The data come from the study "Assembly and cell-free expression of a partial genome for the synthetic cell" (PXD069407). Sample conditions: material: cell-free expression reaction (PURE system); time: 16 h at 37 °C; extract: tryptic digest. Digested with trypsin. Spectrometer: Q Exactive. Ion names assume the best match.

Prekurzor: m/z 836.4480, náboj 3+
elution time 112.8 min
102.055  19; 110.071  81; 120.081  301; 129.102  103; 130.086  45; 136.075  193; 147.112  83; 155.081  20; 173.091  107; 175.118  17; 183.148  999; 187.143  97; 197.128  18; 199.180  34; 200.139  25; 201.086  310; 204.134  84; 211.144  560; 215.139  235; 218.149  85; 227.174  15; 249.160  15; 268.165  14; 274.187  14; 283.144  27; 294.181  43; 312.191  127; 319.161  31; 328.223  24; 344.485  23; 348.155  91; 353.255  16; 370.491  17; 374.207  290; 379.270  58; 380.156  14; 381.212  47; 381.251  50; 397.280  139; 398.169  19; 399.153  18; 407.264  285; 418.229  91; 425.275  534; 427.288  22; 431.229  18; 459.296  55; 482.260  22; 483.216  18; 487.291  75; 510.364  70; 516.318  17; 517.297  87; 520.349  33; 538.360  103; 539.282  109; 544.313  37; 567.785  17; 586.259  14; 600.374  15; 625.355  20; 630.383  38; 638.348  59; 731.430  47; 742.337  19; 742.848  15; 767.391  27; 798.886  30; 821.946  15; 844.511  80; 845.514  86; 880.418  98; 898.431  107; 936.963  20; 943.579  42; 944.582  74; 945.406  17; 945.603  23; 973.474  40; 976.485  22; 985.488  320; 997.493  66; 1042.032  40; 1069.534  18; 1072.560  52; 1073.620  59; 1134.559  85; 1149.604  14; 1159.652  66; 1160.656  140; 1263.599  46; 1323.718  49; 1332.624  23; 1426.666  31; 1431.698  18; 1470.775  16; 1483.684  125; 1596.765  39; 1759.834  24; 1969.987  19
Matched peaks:
* 147.112 = y1+
* 218.149 = y2+
* 381.212 = y3+
* 482.260 = y4+
* 539.282 = y5+
* 638.348 = y6+
* 767.391 = y7+
* 898.431 = y8+
* 997.493 = y9+
* 1134.559 = y10+
* 567.785 = y10++
* 1263.599 = y11+
* 1426.666 = y12+
* 1483.684 = y13+
* 742.337 = y13++
* 1596.765 = y14+
* 798.886 = y14++
* 1759.834 = y15+
* 880.418 = y15++
* 936.963 = y16++
* 1969.987 = y17+
* 985.488 = y17++
* 1042.032 = y18++
* 211.144 = b2+
* 312.191 = b3+
* 425.275 = b4+
* 538.360 = b5+
* 129.102 = y1-H2O+
* 130.086 = y1-NH3+
* 200.139 = y2-H2O+
* 976.485 = y17-H2O++
* 294.181 = b3-H2O+
* 407.264 = b4-H2O+
* 520.349 = b5-H2O+
* 183.148 = a2+
* 397.280 = a4+
* 510.364 = a5+
* 187.143 = int(IT-CO)
* 197.128 = int(IT-H2O)
* 199.180 = int(LI-CO)
* 215.139 = int(IT)
* 227.174 = int(LI)
* 328.223 = int(ITL)
* 374.207 = int(PIY)
* 487.291 = int(IPIY)
* 544.313 = int(PIYIG)
* 102.055 = imm(E)
* 110.071 = imm(H)
* 136.075 = imm(Y)
Proposed peptide: PITLIPIYIGYEHVMEVGTYAK (very strong)
Error: +1.6 ppm | Backbone bonds with an ion: 20 of 21 | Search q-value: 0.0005 | Residues whose order the peaks leave open: P1-I2